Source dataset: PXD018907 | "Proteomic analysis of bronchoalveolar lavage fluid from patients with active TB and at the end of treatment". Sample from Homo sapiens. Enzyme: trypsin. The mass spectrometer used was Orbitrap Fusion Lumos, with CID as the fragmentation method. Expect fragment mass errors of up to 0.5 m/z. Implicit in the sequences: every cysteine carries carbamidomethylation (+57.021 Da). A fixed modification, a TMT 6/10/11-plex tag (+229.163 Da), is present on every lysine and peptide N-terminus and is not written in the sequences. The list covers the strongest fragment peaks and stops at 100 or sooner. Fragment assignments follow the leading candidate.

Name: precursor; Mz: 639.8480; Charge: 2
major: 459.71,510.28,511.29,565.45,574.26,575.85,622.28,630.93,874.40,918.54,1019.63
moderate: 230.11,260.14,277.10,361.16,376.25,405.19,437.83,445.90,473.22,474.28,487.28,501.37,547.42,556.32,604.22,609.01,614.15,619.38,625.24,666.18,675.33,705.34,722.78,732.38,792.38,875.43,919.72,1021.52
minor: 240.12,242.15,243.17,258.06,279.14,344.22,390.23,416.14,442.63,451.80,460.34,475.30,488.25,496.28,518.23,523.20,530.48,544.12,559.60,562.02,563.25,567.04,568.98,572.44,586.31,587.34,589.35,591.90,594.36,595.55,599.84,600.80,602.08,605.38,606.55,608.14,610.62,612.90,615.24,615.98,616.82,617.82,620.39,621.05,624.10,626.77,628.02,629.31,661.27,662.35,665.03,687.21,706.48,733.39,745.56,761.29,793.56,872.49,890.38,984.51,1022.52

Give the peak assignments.
242.15 [y2-H2O], 260.14 [y2], 361.16 [y3], 487.28 [b3], 488.25 [b3 iso1], 556.32 [b4-H2O], 574.26 [b4], 586.31 [y5-H2O], 604.22 [y5], 605.38 [y5 iso1], 630.93 [p-H2O²⁺], 675.33 [b5], 705.34 [y6], 706.48 [y6 iso1], 732.38 [b6], 733.39 [b6 iso1], 792.38 [y7], 793.56 [y7 iso1], 918.54 [b7], 919.72 [b7 iso1], 1019.63 [b8]

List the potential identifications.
{"SGLSTGWTQL": 0.99}

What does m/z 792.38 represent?
You are looking at y7 at m/z 792.38, which corresponds to the last 7 residues (STGWTQL), charge 1+.

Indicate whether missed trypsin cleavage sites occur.
The peptide contains none.

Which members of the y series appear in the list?
y2, y3, y5, y6 and y7.

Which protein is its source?
Alpha-1B-glycoprotein (A1BG, P04217), residues 95 to 104.